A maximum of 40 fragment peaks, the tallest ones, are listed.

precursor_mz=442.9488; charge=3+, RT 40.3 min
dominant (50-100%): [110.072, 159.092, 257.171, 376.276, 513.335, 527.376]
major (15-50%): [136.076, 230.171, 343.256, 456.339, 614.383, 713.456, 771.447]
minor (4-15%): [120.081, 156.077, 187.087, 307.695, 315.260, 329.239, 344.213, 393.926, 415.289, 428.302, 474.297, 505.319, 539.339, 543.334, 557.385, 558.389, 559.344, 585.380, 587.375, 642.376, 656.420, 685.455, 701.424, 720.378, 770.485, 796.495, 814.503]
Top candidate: [TMT6plex]-LLAWTHK[TMT6plex] (very high, 99%)
Modified residues: a TMT 6/10/11-plex tag on the N-terminus and a TMT 6/10/11-plex tag on K7 | Chemical formula: C58[13C]8H105N13[15N]2O13 | Share of listed intensity explained: 73% | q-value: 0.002 | Measured neutral mass: 1325.825 Da | Order not shown by the fragments: none
What each peak is:
- 376.276: y1
- 513.335: y2
- 257.171: y2²⁺
- 614.383: y3
- 307.695: y3²⁺
- 343.256: b1
- 456.339: b2
- 527.376: b3
- 713.456: b4
- 814.503: b5
- 796.495: b5-H2O
- 315.260: a1
- 110.072: H immonium
- 159.092: W immonium
- 230.171: whole tag

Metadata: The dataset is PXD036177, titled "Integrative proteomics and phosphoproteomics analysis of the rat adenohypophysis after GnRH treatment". The analysed material came from Rattus norvegicus. Sample conditions: material: adenohypophysis; multiplexed conditions: negative control and GnRH (gonadorelin) treated. The enzyme used for digestion was trypsin. Instrument: Q Exactive HF, HCD.